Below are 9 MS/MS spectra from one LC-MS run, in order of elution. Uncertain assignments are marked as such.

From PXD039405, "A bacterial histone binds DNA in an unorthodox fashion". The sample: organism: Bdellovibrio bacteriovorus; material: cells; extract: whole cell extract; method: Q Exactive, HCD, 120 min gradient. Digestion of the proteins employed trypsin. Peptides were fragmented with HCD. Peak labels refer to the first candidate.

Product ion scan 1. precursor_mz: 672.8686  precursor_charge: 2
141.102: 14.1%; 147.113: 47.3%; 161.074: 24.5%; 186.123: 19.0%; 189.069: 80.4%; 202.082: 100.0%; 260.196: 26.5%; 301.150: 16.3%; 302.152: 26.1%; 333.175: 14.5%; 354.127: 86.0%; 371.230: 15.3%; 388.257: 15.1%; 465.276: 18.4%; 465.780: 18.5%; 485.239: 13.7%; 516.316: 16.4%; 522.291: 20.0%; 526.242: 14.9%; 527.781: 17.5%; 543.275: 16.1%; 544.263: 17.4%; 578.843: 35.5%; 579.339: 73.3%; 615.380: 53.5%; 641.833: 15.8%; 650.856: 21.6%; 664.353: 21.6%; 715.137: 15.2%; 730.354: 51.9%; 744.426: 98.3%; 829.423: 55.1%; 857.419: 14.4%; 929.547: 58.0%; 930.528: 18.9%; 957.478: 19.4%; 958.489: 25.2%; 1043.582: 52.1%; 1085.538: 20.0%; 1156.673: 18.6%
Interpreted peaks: 147.113 y1 +K | 260.196 y2 +L | 388.257 y3 +Q | 516.316 y4 +Q | 615.380 y5 +V | 744.426 y6 +E | 929.547 y7 +K[+57.0215] | 465.276 y7^2 | 1043.582 y8 +N | 522.291 y8^2 | 1156.673 y9 +L | 578.843 y9^2 | 189.069 b2 +GM | 302.152 b3 +L | 730.354 b6 +NK[+57.0215]E | 829.423 b7 +V | 957.478 b8 +Q | 1085.538 b9 +Q | 543.275 b9^2 | 371.230 y3-NH3 | 161.074 a2 | 664.353 parent-NH3^2 | 465.780 y7^2+i
Sequence: GMLNK[+57.0215]EVQQLK
Estimated probability: 75%
Competing matches: something else 25%

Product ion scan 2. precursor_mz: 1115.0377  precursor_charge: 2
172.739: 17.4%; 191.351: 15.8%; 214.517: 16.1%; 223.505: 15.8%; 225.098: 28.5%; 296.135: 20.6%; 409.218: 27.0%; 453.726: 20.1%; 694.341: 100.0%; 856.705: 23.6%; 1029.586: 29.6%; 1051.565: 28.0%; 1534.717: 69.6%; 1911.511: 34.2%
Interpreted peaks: 694.341 y6 | 225.098 b2 +HS | 296.135 b3 +A | 409.218 b4 +I | 1534.717 b14
Sequence: HSAIISTC[+57.0215]LHLGEDPTGYEK picked at isotope +1
Estimated probability: 60%
Competing matches: something else 40%

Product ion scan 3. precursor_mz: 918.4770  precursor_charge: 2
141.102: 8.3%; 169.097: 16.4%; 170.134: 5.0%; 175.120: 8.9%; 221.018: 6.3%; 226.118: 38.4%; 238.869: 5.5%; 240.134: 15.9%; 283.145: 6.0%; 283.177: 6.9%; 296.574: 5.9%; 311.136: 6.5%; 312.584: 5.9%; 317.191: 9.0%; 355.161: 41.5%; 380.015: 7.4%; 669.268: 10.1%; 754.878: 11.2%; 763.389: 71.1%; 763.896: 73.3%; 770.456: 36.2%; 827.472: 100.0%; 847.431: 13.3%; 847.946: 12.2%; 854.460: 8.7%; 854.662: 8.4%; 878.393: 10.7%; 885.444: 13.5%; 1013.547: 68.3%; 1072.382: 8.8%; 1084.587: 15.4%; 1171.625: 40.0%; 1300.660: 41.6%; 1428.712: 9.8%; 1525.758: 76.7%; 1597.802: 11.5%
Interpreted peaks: 175.120 y1 +R | 317.191 y3 +AA | 770.456 y8 | 827.472 y9 +G | 1013.547 y10 +W | 1084.587 y11 +A | 1171.625 y12 +S | 1300.660 y13 +E | 1428.712 y14 +Q | 1525.758 y15 +P | 763.389 y15^2 | 847.431 y17^2 +PA | 240.134 b3 +AAP | 754.878 y15-NH3^2 | 141.102 int. AP-CO | 169.097 int. AP | 226.118 int. PQ | 355.161 int. PQE | 763.896 y15^2+i
Sequence: AAPAPQESAWGPAATIAAR
Estimated probability: 99%
Source protein: Ferrichrome outer membrane transporter/phage receptor (fhuA, P06971)
Peptide ends: one end was not made by the enzyme

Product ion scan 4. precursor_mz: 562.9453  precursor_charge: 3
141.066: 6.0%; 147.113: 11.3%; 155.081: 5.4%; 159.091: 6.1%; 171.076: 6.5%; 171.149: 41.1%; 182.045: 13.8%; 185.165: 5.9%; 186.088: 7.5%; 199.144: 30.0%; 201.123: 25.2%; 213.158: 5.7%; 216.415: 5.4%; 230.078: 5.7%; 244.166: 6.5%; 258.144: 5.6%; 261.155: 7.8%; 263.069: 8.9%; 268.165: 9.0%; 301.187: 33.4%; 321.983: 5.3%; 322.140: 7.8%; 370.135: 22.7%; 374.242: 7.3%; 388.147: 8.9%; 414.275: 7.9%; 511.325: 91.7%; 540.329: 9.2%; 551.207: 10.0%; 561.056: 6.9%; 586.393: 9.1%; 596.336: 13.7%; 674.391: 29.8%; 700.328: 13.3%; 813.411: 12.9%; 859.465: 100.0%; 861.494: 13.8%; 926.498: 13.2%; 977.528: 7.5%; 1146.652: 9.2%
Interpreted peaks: 147.113 y1 +K | 244.166 y2 +P | 301.187 y3 +G | 414.275 y4 +L | 511.325 y5 +P | 674.391 y6 +Y | 859.465 y9 +GGA | 230.078 b2 +ND | 388.147 b4 +SA | 551.207 b5 +Y | 370.135 b4-H2O | 155.081 int. GP | 186.088 int. GGA | 268.165 int. PLG | 322.140 int. SAY
Sequence: NDSAYYIGGAYPLGPK picked at isotope +1
Estimated probability: 99%
Source protein: PorV/PorQ family protein (B9G79_03675, A0A1Z3N5H8)

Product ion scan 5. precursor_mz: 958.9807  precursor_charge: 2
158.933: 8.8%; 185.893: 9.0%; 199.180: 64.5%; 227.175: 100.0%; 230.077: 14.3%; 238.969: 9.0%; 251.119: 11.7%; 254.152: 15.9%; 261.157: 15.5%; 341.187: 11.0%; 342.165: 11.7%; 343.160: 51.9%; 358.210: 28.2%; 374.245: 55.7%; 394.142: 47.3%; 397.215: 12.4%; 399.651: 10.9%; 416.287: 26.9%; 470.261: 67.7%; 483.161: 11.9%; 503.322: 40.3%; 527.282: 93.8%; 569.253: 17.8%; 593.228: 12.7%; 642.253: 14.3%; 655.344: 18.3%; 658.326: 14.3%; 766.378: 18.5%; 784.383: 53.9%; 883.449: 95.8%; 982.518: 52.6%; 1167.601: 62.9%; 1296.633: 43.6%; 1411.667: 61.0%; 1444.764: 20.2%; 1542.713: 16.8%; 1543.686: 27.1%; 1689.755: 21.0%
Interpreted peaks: 470.261 y4 | 527.282 y5 +G | 655.344 y6 +Q | 784.383 y7 +E | 883.449 y8 +V | 982.518 y9 +V | 1167.601 y11 +GQ | 1296.633 y12 +E | 1411.667 y13 +D | 1542.713 y14 +M | 227.175 b2 +IL | 374.245 b3 +F | 766.378 y7-H2O | 199.180 a2 | 394.142 int. FMD
Sequence: ILFMDEGQVVEQGPPEK picked at isotope +1
Estimated probability: 99%
Source protein: Peptide ABC transporter ATP-binding protein (B9G79_14385, A0A1Z3NB07)

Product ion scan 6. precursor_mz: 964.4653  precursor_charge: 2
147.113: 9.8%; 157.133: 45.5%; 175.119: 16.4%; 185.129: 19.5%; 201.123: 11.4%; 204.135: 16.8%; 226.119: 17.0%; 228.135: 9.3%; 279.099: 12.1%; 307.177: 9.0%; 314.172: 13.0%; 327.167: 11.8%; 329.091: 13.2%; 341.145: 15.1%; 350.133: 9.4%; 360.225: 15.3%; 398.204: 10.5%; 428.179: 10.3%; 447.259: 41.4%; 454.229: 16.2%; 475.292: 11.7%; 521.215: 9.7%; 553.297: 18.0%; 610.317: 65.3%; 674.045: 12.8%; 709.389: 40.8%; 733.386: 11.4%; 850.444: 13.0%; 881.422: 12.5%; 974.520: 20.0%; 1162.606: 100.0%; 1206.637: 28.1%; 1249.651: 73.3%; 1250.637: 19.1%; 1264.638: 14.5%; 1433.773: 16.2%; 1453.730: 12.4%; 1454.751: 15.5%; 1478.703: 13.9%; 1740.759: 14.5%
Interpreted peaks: 147.113 y1 +K | 204.135 y2 +G | 360.225 y4 +GV | 447.259 y5 +S | 610.317 y6 +Y | 709.389 y7 +V | 1162.606 y11 | 1249.651 y12 +S | 1453.730 y14 +GF | 185.129 b2 +AL | 314.172 b3 +E | 157.133 a2 | 226.119 int. PQ | 341.145 int. PQD | 428.179 int. SPQD | 454.229 int. PQDI | 553.297 int. PQDIV
Sequence: ALEC[+57.0215]GFSPQDIVYSGVGK picked at isotope +1
Estimated probability: 99%
Source protein: Diaminopimelate decarboxylase (lysA, Q6MM66)

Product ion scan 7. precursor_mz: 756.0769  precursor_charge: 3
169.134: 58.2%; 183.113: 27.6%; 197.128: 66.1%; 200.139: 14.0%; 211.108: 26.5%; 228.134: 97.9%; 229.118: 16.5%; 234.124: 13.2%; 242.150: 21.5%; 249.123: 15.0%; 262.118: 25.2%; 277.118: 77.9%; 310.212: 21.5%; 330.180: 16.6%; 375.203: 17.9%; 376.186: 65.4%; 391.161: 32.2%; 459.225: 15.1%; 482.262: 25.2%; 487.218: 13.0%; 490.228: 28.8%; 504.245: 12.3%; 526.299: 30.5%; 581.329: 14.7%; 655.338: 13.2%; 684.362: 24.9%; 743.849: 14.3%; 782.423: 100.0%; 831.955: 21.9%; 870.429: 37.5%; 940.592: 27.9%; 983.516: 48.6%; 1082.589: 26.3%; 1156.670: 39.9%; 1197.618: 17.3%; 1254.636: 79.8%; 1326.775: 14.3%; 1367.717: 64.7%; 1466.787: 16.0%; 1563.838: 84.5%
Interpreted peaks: 526.299 y4 | 655.338 y5 +E | 870.429 y7 +NT | 983.516 y8 +L | 1082.589 y9 +V | 1197.618 y10 +D | 1254.636 y11 +G | 1367.717 y12 +L | 684.362 y12^2 | 1466.787 y13 +V | 1563.838 y14 +P | 782.423 y14^2 | 831.955 y15^2 +V | 228.134 b2 +IN | 375.203 b3 +F | 504.245 b4 +E | 211.108 b2-NH3 | 487.218 b4-NH3 | 200.139 a2 | 169.134 int. VP-CO | 197.128 int. VP | 229.118 int. EV | 234.124 int. NF-CO | 249.123 int. FE-CO | 262.118 int. NF | 277.118 int. FE | 310.212 int. PVL | 376.186 int. FEV | 391.161 int. NFE | 482.262 int. PVLGD | 490.228 int. NFEV | 581.329 int. PVLGDV
Sequence: INFEVVPVLGDVLNTEHLEK picked at isotope +1
Estimated probability: 99%
Source protein: Polysaccharide biosynthesis protein (B9G79_10490, A0A1Z3N944)

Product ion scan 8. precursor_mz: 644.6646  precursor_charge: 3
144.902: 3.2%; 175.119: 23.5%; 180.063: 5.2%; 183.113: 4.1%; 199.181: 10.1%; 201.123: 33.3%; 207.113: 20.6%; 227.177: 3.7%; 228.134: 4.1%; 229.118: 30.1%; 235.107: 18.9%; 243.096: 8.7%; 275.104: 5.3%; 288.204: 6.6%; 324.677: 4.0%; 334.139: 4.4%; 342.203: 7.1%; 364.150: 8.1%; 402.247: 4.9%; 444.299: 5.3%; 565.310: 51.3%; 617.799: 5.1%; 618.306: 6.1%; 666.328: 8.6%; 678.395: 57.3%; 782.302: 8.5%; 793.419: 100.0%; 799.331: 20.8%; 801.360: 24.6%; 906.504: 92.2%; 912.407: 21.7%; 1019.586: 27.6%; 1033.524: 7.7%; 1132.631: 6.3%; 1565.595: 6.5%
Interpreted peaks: 175.119 y1 +R | 288.204 y2 +L | 402.247 y3 +N | 565.310 y4 +Y | 678.395 y5 +I | 793.419 y6 +D | 906.504 y7 +L | 1019.586 y8 +L | 235.107 b2 +YA | 364.150 b3 +E | 799.331 b7 | 912.407 b8 +L | 782.302 b7-NH3 | 207.113 a2 | 199.181 int. LL-CO | 201.123 int. LD-CO | 227.177 int. LL | 228.134 int. NL | 229.118 int. LD | 342.203 int. LLD
Sequence: YAEYSANLLLDIYNLR picked at isotope +1
Estimated probability: 85%
Competing matches: YAEYSAN[+0.9840]LLLDIYNLR 5%

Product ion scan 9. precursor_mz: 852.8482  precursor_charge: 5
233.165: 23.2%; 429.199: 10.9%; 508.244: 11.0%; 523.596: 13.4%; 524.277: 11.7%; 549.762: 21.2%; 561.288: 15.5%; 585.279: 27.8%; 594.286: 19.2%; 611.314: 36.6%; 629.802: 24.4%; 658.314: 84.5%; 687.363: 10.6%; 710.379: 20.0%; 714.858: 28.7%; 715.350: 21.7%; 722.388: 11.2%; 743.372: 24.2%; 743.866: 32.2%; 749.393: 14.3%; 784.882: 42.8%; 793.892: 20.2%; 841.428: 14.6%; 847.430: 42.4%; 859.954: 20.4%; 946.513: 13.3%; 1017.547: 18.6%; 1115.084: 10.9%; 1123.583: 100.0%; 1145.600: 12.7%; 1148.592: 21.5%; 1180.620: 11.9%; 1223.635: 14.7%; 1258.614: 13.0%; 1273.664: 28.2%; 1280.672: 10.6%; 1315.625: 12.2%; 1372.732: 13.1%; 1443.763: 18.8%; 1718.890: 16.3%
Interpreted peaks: 524.277 y4 | 611.314 y5 +S | 710.379 y6 +V | 847.430 y7 +H | 946.513 y8 +V | 1017.547 y9 +A | 1145.600 y10 +Q | 1273.664 y11 +Q | 1372.732 y12 +V | 1443.763 y13 +A | 722.388 y13^2 | 1718.890 y15 +FQ | 859.954 y15^2 | 1123.583 y20^2 | 749.393 y20^3 | 1223.635 y22^2 +SL | 687.363 b6 | 508.244 b9^2 +C[+57.0215]PA | 594.286 b11^2 +TA | 1258.614 b12 +A | 629.802 b12^2 | 1315.625 b13 +G | 658.314 b13^2 | 714.858 b14^2 +I | 743.372 b15^2 +G | 793.892 b16^2 +T | 1115.084 y20-NH3^2 | 549.762 b10-H2O^2 | 585.279 b11-H2O^2 | 784.882 b16-H2O^2 | 841.428 b17-H2O^2 | 429.199 int. PTET
Sequence: DHIAHLC[+57.0215]PATAAGIGTLLSLPTETVFQAVQQAVHVSFTTR picked at isotope +2
Estimated probability: 99%
Source protein: 2-methylcitrate dehydratase (B9G79_06770, A0A1Z3N741)